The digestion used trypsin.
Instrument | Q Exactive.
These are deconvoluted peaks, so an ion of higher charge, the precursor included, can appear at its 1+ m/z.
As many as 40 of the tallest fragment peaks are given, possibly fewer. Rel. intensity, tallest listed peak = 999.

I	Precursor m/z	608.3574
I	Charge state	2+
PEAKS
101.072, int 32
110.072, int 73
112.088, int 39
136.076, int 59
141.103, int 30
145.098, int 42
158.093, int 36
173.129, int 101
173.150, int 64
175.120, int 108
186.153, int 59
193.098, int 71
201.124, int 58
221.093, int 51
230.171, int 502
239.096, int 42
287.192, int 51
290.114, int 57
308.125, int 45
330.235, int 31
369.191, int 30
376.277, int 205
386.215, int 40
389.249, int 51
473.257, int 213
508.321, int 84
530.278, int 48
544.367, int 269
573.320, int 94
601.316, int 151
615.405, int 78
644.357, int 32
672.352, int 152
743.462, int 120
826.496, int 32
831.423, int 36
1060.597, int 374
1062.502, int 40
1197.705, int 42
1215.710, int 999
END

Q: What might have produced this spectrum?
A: [TMT6plex]-GADGAAPAK[TMT6plex] (prob. 0.99)

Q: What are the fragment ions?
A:
376.277: y1
544.367: y3
615.405: y4
743.462: y6
287.192: b1
473.257: b3
530.278: b4
601.316: b5
672.352: b6
330.235: a2
573.320: a5
644.357: a6
1215.710: parent
230.171: tag ion

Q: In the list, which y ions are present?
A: y1, y3, y4 and y6.

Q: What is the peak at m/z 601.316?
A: At m/z 601.316 the ion is b5, which denotes the first 5 residues (GADGA), charge 1+.

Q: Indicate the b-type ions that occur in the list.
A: b1, b3, b4, b5 and b6.

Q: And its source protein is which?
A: Outer membrane protein assembly factor BamC (bamC, Q0KCC5), residues 281 to 289.